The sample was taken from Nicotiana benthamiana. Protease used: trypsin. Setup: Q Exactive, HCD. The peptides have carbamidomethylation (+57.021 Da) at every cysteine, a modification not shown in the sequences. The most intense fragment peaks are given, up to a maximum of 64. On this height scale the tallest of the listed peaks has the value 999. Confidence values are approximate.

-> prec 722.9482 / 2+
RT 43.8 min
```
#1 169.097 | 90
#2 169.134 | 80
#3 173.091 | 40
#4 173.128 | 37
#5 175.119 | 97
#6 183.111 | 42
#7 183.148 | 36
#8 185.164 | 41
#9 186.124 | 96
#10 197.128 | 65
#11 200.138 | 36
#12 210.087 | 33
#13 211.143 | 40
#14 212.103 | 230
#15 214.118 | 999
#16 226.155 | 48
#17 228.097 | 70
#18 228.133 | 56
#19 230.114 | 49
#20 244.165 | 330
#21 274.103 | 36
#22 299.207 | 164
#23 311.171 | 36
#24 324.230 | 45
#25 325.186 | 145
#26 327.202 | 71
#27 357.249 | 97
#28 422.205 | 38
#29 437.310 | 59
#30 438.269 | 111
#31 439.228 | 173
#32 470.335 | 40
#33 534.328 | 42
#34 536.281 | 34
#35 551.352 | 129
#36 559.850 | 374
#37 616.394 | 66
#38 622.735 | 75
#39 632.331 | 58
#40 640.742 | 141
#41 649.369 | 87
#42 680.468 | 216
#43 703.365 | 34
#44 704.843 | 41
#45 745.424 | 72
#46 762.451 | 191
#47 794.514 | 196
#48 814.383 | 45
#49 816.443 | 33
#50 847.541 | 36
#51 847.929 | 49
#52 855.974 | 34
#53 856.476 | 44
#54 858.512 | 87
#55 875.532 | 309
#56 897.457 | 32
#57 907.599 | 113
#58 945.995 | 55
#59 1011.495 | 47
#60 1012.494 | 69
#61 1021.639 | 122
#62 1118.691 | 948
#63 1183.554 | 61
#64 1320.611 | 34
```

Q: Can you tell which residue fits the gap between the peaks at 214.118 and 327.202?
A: A gap of 113.084 fits leucine or isoleucine (L/I), residue mass 113.084.

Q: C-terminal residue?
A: Lysine (K)

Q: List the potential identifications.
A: GGVLPNINPILLPK - firm, 99%

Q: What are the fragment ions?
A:
m/z 214.118: b3
m/z 1118.691: y10
m/z 559.850: y10++
m/z 244.165: y2
m/z 212.103: int. PN
m/z 680.468: y6
m/z 794.514: y7
m/z 439.228: int. PNIN
m/z 299.207: a4
m/z 325.186: int. LPN
m/z 1021.639: y9
m/z 907.599: y8
m/z 438.269: int. LPNI
m/z 357.249: y3
m/z 186.124: a3
m/z 649.369: int. PNINPI
m/z 327.202: b4
m/z 616.394: y11++
m/z 437.310: int. PILL
m/z 228.133: int. NI
m/z 226.155: y2-H2O
m/z 324.230: int. PIL
m/z 211.143: int. LP
m/z 470.335: y4
m/z 200.138: int. NI-CO
m/z 183.148: int. LP-CO
m/z 536.281: int. PNINP

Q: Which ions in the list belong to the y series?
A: y2, y3, y4, y6, y7, y8, y9, y10 and y11.

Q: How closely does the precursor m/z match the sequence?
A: Using the theoretical m/z of 722.9479, one obtains an error of +0.4 ppm.

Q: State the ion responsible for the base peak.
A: mz=214.118; ion=b3; description=the first 3 residues (GGV), charge 1+